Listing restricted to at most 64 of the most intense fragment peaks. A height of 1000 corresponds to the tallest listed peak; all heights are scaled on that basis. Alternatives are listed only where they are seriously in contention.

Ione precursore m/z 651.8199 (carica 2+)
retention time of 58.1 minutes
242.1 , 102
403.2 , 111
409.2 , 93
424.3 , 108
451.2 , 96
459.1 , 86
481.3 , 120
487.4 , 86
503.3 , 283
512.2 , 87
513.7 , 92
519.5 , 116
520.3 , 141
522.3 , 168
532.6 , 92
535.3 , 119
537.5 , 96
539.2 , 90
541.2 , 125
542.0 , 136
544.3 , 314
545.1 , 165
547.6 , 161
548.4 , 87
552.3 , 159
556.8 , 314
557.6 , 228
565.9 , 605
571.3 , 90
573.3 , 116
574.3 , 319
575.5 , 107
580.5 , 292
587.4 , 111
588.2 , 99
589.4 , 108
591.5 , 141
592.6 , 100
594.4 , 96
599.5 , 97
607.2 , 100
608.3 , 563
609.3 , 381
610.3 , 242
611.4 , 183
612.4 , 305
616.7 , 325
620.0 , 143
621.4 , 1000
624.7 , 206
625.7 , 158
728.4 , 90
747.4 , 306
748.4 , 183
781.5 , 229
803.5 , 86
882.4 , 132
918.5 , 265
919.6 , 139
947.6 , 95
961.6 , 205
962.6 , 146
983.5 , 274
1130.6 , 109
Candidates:
  TAFTTK(+43.01)ENYGK, probability 90%
Elemental formula: C57H87N15O20; Calculated mass: 1301.6252 Da; Mass error: +0.1 ppm; Share of listed intensity explained: 18%
Marked peaks:
- y9(2+), 565.9
- y8, 983.5
- b8-H2O, 918.5
- y6, 781.5
- b5, 522.3
- b8-H2O+i, 919.6
- y7, 882.4
- y4, 481.3
- b4-H2O, 403.2
- y9, 1130.6

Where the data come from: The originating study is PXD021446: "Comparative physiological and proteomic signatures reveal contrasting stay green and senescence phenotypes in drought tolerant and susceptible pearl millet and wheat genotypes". Species in the dataset: Triticum aestivum and [Pennisetum] glaucum subsp. monodii. Sample details: extract: total protein, SDS-PAGE pre-fractionated, in-gel tryptic digest. The protein sample was treated with trypsin for digestion. The instrument was LTQ Orbitrap Elite, and the fragmentation method was CID. MS2 resolution: low (0.5 m/z tolerance).